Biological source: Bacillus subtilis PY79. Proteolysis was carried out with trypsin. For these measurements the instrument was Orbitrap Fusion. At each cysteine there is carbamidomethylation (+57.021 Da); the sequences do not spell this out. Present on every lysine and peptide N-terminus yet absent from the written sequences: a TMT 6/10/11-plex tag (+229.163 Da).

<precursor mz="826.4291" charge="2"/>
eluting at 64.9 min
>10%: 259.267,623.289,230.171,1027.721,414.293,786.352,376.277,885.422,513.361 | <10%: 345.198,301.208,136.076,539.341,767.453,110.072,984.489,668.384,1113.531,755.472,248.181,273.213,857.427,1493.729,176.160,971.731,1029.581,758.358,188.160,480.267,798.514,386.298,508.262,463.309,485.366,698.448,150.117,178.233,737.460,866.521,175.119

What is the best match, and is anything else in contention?
  DYDYVVEYK (confidence 90%)

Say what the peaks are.
  623.29 b3
  230.17 tag ion
  786.35 b4
  376.28 y1
  885.42 b5
  345.20 b1
  136.08 immonium Y
  539.34 y2
  767.45 y4
  984.49 b6
  668.38 y3
  1113.53 b7
  857.43 a5
  1029.58 y6
  758.36 a4
  480.27 a2
  508.26 b2
  866.52 y5

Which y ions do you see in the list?
y1, y2, y3, y4, y5 and y6.

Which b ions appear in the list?
b1, b2, b3, b4, b5, b6 and b7.

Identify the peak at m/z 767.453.
The ion observed at m/z 767.453 is y4. It represents the last 4 residues (VEYK), charge 1+.

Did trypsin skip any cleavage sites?
No, none.